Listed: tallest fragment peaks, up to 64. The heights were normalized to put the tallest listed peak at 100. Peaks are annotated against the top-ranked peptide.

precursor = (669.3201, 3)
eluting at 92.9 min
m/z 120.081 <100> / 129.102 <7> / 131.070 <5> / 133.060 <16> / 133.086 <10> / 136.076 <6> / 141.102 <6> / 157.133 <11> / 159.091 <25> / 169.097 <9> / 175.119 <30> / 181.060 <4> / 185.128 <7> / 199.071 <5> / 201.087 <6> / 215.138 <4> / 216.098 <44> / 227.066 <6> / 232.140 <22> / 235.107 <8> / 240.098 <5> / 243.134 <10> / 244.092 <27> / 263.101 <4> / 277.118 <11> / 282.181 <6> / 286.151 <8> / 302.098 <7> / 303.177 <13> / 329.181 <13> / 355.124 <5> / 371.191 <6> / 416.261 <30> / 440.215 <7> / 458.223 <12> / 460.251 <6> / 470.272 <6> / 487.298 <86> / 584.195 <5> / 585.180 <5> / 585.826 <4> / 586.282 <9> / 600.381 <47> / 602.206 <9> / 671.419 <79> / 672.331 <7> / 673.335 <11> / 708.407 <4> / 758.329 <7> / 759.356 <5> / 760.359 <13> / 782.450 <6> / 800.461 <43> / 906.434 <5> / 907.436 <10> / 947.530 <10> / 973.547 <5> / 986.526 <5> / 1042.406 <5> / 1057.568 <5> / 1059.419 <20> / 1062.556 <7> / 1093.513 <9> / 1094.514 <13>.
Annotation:
- imm F, 120.081
- internal AI-CO, 157.133
- y1, 175.119
- internal AI, 185.128
- b2-NH3, 199.071
- internal EA, 201.087
- internal LE-CO, 215.138
- b2, 216.098
- internal DF-CO, 235.107
- internal LE, 243.134
- internal GDA, 244.092
- internal DF, 263.101
- internal FE, 277.118
- y2-NH3, 286.151
- internal DAD, 302.098
- y2, 303.177
- b3, 329.181
- internal QLE, 371.191
- y3, 416.261
- b4-H2O, 440.215
- b4, 458.223
- y4-NH3, 470.272
- y4, 487.298
- b5, 586.282
- y5, 600.381
- y6, 671.419
- b7, 758.329
- y7-H2O, 782.450
- y7, 800.461
- y8, 947.530
- b10, 1059.419
- y9, 1062.556
Match: SQLEQGDADDFEAIALQR 0.99
Precursor error: -0.2 ppm
Explained intensity: 73%
Species: Marchantia polymorpha
Residues the ladder does not order: S1-Q2, G6-D7, A8-D9

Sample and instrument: Sample from Marchantia polymorpha. The protease used was trypsin. The peptide ions were fragmented by HCD; the mass spectrometer was Orbitrap Exploris 480.